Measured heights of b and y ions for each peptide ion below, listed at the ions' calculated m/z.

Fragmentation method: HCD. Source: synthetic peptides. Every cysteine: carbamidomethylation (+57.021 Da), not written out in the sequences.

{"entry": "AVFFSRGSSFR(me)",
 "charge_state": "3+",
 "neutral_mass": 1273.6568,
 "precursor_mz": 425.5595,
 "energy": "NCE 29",
 "mz_values": [171.1128, 189.1346, 405.7145, 479.2487, 543.7720, 552.7829, 567.2885, 602.3171],
 "intensity_values": [6, 3, 9, 24, 2, 100, 4, 4],
 "label": ["b2+", "y1+", "y7++", "y8++", "b10++", "y9++", "y5+", "y10++"]}

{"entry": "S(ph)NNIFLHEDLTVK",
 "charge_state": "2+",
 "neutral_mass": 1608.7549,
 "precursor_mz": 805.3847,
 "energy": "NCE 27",
 "mz_values": [147.1128, 246.1812, 282.0486, 347.2289, 396.0915, 421.2243, 460.3130, 509.1756, 551.3006, 575.3399, 607.8426, 664.8641, 682.7977, 704.3825, 721.8856, 841.4414, 906.3870, 954.5255, 1035.4296, 1101.5939, 1150.4564, 1214.6780, 1263.5405, 1364.5883, 1463.6566],
 "intensity_values": [26, 16, 8, 14, 23, 3, 23, 23, 8, 11, 15, 26, 2, 23, 21, 64, 7, 47, 3, 100, 12, 19, 7, 6, 4],
 "label": ["y1+", "y2+", "b2+", "y3+", "b3+", "y7++", "y4+", "b4+", "y9++", "y5+", "y10++", "y11++", "b11++", "y6+", "y12++", "y7+", "b7+", "y8+", "b8+", "y9+", "b9+", "y10+", "b10+", "b11+", "b12+"]}

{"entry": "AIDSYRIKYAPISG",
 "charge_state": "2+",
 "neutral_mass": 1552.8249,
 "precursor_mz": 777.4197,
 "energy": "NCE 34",
 "mz_values": [163.0713, 185.1284, 276.1554, 300.1554, 373.2082, 387.1874, 444.2453, 474.2691, 555.8007, 591.3193, 627.8457, 639.8457, 685.3591, 696.3877, 706.3519, 735.4036, 739.9037, 741.9012, 819.4359, 947.5309, 1004.5887, 1110.5942, 1167.6521, 1181.6313, 1254.6841, 1369.7111, 1391.7682],
 "intensity_values": [14, 40, 9, 14, 68, 5, 13, 2, 8, 16, 10, 15, 5, 9, 27, 3, 5, 2, 13, 33, 2, 37, 4, 100, 7, 19, 2],
 "label": ["y2+", "b2+", "y3+", "b3+", "y4+", "b4+", "y5+", "b8++", "b9++", "b10++", "y11++", "b11++", "y12++", "b12++", "b6+", "y7+", "b13++", "y13++", "b7+", "b8+", "y9+", "b9+", "y10+", "b10+", "y11+", "y12+", "b12+"]}

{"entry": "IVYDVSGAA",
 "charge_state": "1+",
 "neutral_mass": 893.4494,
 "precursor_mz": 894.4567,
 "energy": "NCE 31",
 "mz_values": [161.0921, 213.1598, 218.1135, 305.1456, 376.2231, 404.2140, 491.2500, 519.2409, 590.3184, 677.3505, 682.3043, 734.3719, 805.4091],
 "intensity_values": [3, 71, 4, 12, 9, 7, 100, 3, 13, 4, 3, 6, 7],
 "label": ["y2+", "b2+", "y3+", "y4+", "b3+", "y5+", "b4+", "y6+", "b5+", "b6+", "y7+", "b7+", "b8+"]}

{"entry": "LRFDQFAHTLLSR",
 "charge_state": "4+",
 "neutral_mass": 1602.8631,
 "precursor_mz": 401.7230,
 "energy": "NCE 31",
 "mz_values": [175.1190, 262.1510, 266.6476, 270.1924, 315.5153, 363.7165, 375.2350, 399.2350, 417.2609, 472.7693, 488.3191, 497.6003, 508.2591, 532.2878, 558.7829, 589.3668, 594.3120, 660.3464, 726.4257, 797.4628, 878.4519],
 "intensity_values": [58, 42, 10, 38, 2, 58, 54, 41, 12, 31, 47, 7, 5, 61, 2, 100, 2, 21, 19, 6, 3],
 "label": ["y1+", "y2+", "b4++", "b2+", "y8+++", "y6++", "y3+", "y7++", "b3+", "y8++", "y4+", "y12+++", "b8++", "b4+", "b9++", "y5+", "y10++", "b5+", "y6+", "y7+", "b7+"]}